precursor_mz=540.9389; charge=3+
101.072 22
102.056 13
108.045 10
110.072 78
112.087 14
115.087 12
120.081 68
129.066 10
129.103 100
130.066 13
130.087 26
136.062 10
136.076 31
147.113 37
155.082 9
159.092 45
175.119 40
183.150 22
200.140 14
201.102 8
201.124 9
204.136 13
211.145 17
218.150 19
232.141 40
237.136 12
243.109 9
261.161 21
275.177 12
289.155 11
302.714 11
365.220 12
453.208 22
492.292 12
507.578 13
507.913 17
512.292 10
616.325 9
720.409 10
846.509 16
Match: GAAKEEEWNQLFAK [90%]
Modifications: none | Precursor error: +0.3 ppm | Species: Neurospora crassa | Observed mass: 1619.795 Da | Residues whose order the peaks leave open: G1-A2, A3-W8, N9-L11
What each peak is: 101.072 = a2, 102.056 = E immonium, 120.081 = F immonium, 129.066 = b2, 129.103 = y1-H2O, 130.087 = y1-NH3, 147.113 = y1, 159.092 = W immonium, 200.140 = y2-H2O, 201.124 = y2-NH3, 218.150 = y2, 365.220 = y3, 720.409 = y6

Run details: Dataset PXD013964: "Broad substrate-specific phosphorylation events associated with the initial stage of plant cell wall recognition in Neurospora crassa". Sample from Neurospora crassa. Experimental condition: strain: FGSC 2489; genotype: wild type; medium: Vogel's salts, pre-grown on 2% sucrose; treatment: glucomannodextrins; dose: 2 mM; time: 2 minute; extract: IMAC phosphopeptide enrichment. Cleavage enzyme: trypsin. Spectra from Q Exactive.